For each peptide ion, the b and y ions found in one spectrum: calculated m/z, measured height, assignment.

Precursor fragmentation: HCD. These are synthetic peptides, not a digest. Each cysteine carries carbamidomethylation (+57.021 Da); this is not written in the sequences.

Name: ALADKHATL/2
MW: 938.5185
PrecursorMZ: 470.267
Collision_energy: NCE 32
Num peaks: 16
132.1019 110 y1
185.1284 769 b2
233.1496 300 y2
256.1656 50 b3
318.6768 80 b6 2+
342.6874 40 y6 2+
354.1954 60 b7 2+
378.2060 270 y7 2+
404.7192 150 b8 2+
434.7480 200 y8 2+
441.2456 360 y4
569.3406 240 y5
636.3464 130 b6
684.3675 280 y6
707.3835 150 b7
755.4046 999 y7

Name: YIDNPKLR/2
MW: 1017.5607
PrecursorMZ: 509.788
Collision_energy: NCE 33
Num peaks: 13
175.1190 390 y1
257.1790 30 y4 2+
277.1547 110 b2
288.2030 40 y2
314.2005 30 y5 2+
371.7140 80 y6 2+
392.1816 70 b3
416.2980 30 y3
428.2560 150 y7 2+
513.3508 320 y4
627.3937 340 y5
742.4206 999 y6
855.5047 110 y7

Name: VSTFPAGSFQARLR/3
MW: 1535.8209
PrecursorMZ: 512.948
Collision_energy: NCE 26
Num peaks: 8
187.1077 50 b2
288.1554 20 b3
467.7645 30 y8 2+
503.2831 50 y9 2+
551.8094 999 y10 2+
625.3436 200 y11 2+
675.8675 380 y12 2+
719.3835 320 y13 2+

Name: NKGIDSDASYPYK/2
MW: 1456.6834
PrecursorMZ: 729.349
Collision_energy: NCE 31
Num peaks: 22
147.1128 164 y1
243.1452 343 b2
300.1666 239 b3
310.1761 134 y2
407.2289 999 y3
413.2507 164 b4
528.2776 104 b5
570.2922 149 y4
615.3097 15 b6
657.3243 89 y5
672.3275 313 y12 2+
728.3614 164 y6
730.3366 45 b7
801.3737 30 b8
843.3883 75 y7
888.4058 45 b9
930.4203 209 y8
1045.4473 432 y9
1051.4691 164 b10
1158.5314 194 y10
1215.5529 910 y11
1311.5852 30 b12

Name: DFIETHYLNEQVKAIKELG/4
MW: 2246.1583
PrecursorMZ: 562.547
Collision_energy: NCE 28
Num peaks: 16
189.1234 50 y2
263.1026 140 b2
376.1867 20 b3
547.9702 60 y14 3+
581.6527 120 y15 3+
614.8484 20 y11 2+
624.6669 280 y16 3+
630.3821 20 y6
662.3616 999 y17 3+
671.3904 30 y12 2+
711.3844 30 y18 3+
752.9221 40 y13 2+
758.4771 10 y7
821.4516 20 y14 2+
871.9754 20 y15 2+
936.4967 20 y16 2+

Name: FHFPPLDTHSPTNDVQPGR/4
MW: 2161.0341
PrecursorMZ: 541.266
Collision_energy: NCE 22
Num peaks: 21
165.1002 50 y3 2+
175.1190 30 y1
229.1295 10 y4 2+
285.1346 80 b2
313.6579 40 b5 2+
329.1932 519 y3
432.2030 110 b3
457.2518 519 y4
492.2489 10 y9 2+
536.2477 140 b14 3+
556.3202 30 y5
569.2705 20 b15 3+
590.2827 10 b10 2+
671.3471 30 y6
689.3329 100 b12 2+
746.3544 100 b13 2+
803.8679 999 b14 2+
853.4021 190 b15 2+
854.4196 90 b7
917.4314 30 b16 2+
1179.5582 10 b10

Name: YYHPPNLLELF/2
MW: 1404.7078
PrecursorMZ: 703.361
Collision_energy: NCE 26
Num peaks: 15
166.0863 270 y1
279.1703 390 y2
408.2129 40 y3
443.2163 40 b7 2+
464.1928 50 b3
499.7584 110 b8 2+
521.2970 10 y4
564.2797 330 b9 2+
620.8217 150 b10 2+
772.3413 40 b6
885.4254 180 b7
942.5295 40 y8
998.5094 300 b8
1127.5520 999 b9
1240.6361 190 b10